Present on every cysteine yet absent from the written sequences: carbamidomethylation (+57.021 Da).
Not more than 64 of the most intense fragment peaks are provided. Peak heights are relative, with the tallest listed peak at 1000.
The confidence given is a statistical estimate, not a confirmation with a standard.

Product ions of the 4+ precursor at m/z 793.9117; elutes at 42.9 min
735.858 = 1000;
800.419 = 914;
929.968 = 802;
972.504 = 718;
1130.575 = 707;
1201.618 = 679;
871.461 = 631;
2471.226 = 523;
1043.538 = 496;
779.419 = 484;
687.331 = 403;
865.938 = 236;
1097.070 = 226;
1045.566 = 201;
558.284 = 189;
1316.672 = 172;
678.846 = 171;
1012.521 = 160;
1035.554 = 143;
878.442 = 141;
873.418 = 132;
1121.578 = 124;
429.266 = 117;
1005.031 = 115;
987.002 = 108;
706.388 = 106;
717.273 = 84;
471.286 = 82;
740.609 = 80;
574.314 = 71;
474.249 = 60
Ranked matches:
1) DIKEKYSGISYADLFQLASATAIEEAGGPK [90%]
Modifications: none
Molecular formula: C142H222N34O48
Theoretical neutral mass: 3171.5976 Da
Mass error: +6.3 ppm
Share of listed intensity explained: 68%
Bond coverage: 12 of 29
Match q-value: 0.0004
Measured neutral mass: 3171.618 Da
Explained peaks: 558.284 (y6), 687.331 (y7), 800.419 (y8), 871.461 (y9), 972.504 (y10), 1043.538 (y11), 1130.575 (y12), 1201.618 (y13), 1121.578 (b10), 735.858 (b13 2+), 865.938 (b15 2+), 929.968 (b16 2+)

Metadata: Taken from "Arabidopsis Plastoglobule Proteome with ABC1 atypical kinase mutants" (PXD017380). organism=Arabidopsis thaliana. Sample conditions: strain: Col-0; time: 2.5 weeks growth; medium: soil, 16 hour photoperiod. Proteolysis was carried out with trypsin. Instrument for these spectra: Q Exactive.